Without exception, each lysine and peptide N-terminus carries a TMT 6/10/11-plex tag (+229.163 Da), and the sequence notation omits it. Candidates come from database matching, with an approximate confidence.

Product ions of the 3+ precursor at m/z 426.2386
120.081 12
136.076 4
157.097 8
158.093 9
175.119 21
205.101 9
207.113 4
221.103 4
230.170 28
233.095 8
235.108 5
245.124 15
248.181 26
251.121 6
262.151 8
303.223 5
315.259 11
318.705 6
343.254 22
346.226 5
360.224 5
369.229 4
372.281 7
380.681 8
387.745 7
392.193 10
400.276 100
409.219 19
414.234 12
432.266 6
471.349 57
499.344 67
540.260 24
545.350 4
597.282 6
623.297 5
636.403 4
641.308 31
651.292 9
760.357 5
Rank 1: LGVHTMFSR
Probability correct: 99%
Monoisotopic mass: 1275.6961 Da
Explained intensity: 85%
Protein's organism: Drosophila melanogaster
Measured neutral mass: 1275.694 Da
Residues the ladder does not order: none
Interpreted peaks: 400.276: b2+, 499.344: b3+, 471.349: a3+, 641.308: y5+, 230.170: cleaved tag, 540.260: y4+, 343.254: b1+, 175.119: y1+, 409.219: y3+, 245.124: y2-NH3+, 120.081: immonium F, 315.259: a1+, 392.193: y3-NH3+, 158.093: y1-NH3+, 205.101: int(TM-CO), 380.681: y6-H2O++, 262.151: y2+, 233.095: int(TM), 157.097: int(GV), 372.281: a2+, 318.705: b4++, 623.297: y5-H2O+, 760.357: y6-H2O+, 360.224: b5-H2O++, 235.108: int(FS), 369.229: b5++, 207.113: int(FS-CO), 636.403: b4+

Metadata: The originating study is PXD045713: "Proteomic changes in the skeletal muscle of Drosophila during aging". Taxonomy: Drosophila melanogaster. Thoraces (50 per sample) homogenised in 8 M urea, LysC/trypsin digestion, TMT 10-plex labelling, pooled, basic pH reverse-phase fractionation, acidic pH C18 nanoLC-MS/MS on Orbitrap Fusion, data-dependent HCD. Proteins were cut into peptides with trypsin. Spectra from Orbitrap Fusion, fragmentation method HCD.